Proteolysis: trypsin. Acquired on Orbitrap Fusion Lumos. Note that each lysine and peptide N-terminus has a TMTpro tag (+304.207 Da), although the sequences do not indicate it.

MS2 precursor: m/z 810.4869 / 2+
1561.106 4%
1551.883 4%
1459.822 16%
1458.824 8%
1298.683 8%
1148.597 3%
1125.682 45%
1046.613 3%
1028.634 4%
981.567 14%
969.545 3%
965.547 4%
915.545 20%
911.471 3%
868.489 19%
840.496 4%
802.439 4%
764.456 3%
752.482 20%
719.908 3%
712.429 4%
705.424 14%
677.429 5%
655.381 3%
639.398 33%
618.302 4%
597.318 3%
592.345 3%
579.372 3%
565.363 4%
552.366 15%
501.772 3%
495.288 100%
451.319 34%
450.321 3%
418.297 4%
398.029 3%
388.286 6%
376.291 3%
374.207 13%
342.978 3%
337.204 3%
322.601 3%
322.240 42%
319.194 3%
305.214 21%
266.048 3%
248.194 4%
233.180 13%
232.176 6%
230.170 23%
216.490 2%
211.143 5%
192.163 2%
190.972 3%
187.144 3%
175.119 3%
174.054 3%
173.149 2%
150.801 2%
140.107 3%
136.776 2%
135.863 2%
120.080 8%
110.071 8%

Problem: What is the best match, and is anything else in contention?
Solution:
1. W(kyn)PLYLSTK	fairly high

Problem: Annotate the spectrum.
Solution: 495.29 [b1], 1125.68 [y7], 451.32 [y1], 639.40 [y3], 305.21 [tag ion], 915.55 [y5], 752.48 [y4], 868.49 [b4], 552.37 [y2], 705.42 [b3], 981.57 [b5], 374.21 [PLY internal], 211.14 [PL internal], 677.43 [a3], 1028.63 [y6], 840.50 [a4], 592.35 [b2]

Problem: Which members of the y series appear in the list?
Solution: y1, y2, y3, y4, y5, y6 and y7.

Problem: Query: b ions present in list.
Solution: b1, b2, b3, b4 and b5.

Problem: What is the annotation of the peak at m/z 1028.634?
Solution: The peak at m/z 1028.634 comes from y6, that is, the last 6 residues (LYLSTK), charge 1+.